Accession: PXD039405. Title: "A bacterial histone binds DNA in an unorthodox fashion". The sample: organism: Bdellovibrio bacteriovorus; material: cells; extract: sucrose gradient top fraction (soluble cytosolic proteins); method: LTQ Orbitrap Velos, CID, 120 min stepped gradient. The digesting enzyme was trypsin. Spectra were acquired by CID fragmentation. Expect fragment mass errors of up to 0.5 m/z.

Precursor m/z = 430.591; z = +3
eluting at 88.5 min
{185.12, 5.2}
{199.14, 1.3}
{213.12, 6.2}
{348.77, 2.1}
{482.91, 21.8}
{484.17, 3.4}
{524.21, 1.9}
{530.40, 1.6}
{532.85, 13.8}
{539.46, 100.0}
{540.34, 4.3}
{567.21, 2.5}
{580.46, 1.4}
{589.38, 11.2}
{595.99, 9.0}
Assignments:
484.17  y4
482.91  y8(2+)
539.46  y9(2+) +I
595.99  y10(2+) +L
213.12  b2 +VL
185.12  a2
Proposed peptide: VLIIDDHPIVR
Estimated confidence: 0.90
PTMs: none | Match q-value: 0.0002 | Residues the ladder does not order: I4-H7, P8-R11